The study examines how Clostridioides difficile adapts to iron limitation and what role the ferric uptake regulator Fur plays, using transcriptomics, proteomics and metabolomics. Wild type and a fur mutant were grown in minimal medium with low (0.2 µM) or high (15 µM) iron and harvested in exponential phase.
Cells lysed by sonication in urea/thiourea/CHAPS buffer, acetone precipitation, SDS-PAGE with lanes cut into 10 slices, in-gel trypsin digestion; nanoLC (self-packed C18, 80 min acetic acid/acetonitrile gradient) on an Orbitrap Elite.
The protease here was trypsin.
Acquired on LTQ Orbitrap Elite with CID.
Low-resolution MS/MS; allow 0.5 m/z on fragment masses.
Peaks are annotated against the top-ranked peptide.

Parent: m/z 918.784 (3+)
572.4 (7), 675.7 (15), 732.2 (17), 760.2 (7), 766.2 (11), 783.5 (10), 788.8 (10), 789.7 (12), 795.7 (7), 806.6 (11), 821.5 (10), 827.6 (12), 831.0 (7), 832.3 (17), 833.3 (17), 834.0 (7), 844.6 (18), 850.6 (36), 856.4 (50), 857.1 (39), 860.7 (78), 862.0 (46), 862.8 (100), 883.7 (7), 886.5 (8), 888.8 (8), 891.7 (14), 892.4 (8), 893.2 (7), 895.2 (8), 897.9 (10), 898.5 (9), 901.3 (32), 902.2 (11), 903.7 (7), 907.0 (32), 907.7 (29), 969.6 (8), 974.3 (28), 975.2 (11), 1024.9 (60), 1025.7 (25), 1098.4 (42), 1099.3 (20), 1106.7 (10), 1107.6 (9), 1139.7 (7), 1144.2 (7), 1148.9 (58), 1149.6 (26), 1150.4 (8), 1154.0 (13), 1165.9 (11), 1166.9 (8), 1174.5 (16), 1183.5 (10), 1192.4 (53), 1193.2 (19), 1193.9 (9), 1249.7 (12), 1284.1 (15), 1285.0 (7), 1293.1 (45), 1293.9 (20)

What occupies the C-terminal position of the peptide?
That is lysine (K).

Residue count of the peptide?
26 residues.

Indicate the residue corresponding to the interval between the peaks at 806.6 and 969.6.
That is a gap of 163.0, so it matches tyrosine (Y) (residue mass 163.1).

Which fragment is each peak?
572.4 is y5 | 732.2 is y13^2 or b15^2 | 788.8 is y14^2 | 806.6 is y7 | 832.3 is y15^2 | 833.3 is y23^3 | 860.7 is y16^2 | 895.2 is y25^3 | 969.6 is y8 | 974.3 is y18^2 | 1024.9 is y19^2 | 1098.4 is y20^2 | 1106.7 is y9 | 1139.7 is y21-H2O^2 | 1148.9 is y21^2 | 1192.4 is y22^2 | 1293.1 is y24^2

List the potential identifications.
AVSNSTM(ox)TNIGSIIGSVHYFSPEQAK
Posterior probability: 0.99
Other candidates: nothing close

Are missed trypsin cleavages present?
It has none.

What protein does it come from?
non-specific serine/threonine protein kinase (pknB, A0A9P3WRT1), residues 158 to 183; it is shared, with other genes numbering 3.

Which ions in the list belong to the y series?
y5, y7, y8, y9, y14, y15, y16, y18, y19, y20, y21, y22, y23, y24 and y25.